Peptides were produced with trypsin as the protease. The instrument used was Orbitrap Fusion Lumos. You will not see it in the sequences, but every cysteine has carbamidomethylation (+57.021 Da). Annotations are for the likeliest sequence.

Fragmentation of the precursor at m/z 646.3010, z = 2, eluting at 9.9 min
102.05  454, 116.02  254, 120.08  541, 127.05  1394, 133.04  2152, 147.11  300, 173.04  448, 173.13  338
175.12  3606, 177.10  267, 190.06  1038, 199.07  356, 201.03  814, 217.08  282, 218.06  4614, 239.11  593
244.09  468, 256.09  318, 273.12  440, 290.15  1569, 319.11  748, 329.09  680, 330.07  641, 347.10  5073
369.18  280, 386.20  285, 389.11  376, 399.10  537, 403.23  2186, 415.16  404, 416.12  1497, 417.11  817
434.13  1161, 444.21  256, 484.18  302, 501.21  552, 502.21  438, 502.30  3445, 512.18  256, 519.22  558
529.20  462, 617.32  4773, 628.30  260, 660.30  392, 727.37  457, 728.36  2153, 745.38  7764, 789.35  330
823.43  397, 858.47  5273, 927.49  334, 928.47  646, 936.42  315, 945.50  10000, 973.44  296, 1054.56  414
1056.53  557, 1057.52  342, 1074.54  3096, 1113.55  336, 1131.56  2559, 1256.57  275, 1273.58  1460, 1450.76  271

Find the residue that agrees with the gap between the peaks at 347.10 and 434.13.
Subtraction gives 87.03, which matches the residue mass of serine (S) (87.03).

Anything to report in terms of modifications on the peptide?
Negative.

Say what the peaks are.
175.12 = y_1 +R | 290.15 = y_2 +D | 403.23 = y_3 +I | 502.30 = y_4 +V | 617.32 = y_5 +D | 745.38 = y_6 +Q | 858.47 = y_7 +L | 945.50 = y_8 +S | 1074.54 = y_9 +E | 1131.56 = y_10 +G | 218.06 = b_2 +CG | 347.10 = b_3 +E | 434.13 = b_4 +S | 273.12 = y_2-NH3 | 386.20 = y_3-NH3 | 727.37 = y_6-H2O | 728.36 = y_6-NH3 | 927.49 = y_8-H2O | 928.47 = y_8-NH3 | 1056.53 = y_9-H2O | 1057.52 = y_9-NH3 | 1113.55 = y_10-H2O | 329.09 = b_3-H2O | 416.12 = b_4-H2O | 529.20 = b_5-H2O | 133.04 = a_1 | 190.06 = a_2 | 319.11 = a_3 | 199.07 = int ES-H2O | 217.08 = int ES | 244.09 = int QD | 444.21 = int SLQD | 102.05 = immonium E

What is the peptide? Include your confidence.
CGESLQDVIDR (prob. 0.99)